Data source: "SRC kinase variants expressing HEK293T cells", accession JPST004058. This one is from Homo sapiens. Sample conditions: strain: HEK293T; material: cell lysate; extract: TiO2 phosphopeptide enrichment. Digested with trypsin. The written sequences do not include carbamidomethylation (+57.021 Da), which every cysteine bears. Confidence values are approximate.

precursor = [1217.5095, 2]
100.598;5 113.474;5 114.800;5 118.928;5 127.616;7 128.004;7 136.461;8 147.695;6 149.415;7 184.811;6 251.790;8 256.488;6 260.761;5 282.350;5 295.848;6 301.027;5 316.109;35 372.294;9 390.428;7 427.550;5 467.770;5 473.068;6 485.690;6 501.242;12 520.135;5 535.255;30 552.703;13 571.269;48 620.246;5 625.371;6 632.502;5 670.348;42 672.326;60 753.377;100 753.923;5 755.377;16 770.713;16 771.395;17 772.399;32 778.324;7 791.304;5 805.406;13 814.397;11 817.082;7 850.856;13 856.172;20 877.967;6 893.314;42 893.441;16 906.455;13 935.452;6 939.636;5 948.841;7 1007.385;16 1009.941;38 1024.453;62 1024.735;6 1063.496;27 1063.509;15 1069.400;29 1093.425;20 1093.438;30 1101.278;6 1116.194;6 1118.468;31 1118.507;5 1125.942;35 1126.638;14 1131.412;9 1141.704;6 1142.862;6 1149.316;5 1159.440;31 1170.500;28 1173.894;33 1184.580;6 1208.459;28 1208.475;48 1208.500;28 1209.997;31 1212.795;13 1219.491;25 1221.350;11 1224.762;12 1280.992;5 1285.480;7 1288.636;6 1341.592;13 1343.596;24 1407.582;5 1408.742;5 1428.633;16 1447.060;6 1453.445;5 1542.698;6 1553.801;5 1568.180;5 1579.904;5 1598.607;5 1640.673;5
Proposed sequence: ALAEDATVYEYDSIY[+79.9663]DEMQK - strong, 90%
PTMs: phosphorylation on Y15
Theoretical neutral mass: 2432.9971 Da
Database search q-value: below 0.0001
From protein: Nuclear speckle splicing regulatory protein 1 (NSRP1, Q9H0G5)
Location: 65-84
Taxon: Homo sapiens
Peaks accounted for: b8-H2O = 753.38 | b7 = 672.33 | b6 = 571.27 | y6 = 893.31 | y4 = 535.26 | p-H2O²⁺ = 1208.50 | y9 = 1208.46 | b10 = 1063.50 | y8 = 1093.43 | b8 = 771.40 | b13 = 1428.63 | b12 = 1341.59